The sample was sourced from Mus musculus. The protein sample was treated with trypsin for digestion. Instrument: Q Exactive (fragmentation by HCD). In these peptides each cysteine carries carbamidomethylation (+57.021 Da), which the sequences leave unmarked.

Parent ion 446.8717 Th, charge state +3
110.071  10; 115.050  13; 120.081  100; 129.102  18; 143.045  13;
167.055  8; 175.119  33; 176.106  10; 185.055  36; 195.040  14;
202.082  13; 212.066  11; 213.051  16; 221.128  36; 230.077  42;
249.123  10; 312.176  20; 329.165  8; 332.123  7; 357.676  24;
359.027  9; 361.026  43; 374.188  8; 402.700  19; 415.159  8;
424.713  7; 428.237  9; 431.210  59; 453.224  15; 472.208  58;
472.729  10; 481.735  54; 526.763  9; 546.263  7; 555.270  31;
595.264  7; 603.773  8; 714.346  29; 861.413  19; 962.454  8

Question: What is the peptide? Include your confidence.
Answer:
#1 DNFTFK(gg)CHR: firm

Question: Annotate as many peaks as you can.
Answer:
120.08,imm F
431.21,y5++
472.21,y3
481.74,y6++
230.08,b2
221.13,int FT-CO
175.12,y1
555.27,y7++
714.35,y4
357.68,y4++
312.18,y2
861.41,y5
213.05,b2-NH3
202.08,a2
212.07,b2-H2O
110.07,imm H
249.12,int FT
472.73,y6-H2O++
962.45,y6
603.77,y8-NH3++
546.26,y7-H2O++

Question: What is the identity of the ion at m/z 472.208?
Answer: The identity of the m/z 472.208 peak is y3: the last 3 residues (CHR), charge 1+.

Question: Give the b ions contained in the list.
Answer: b2.

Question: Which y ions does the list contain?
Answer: y1, y2, y3, y4, y5, y6 and y7.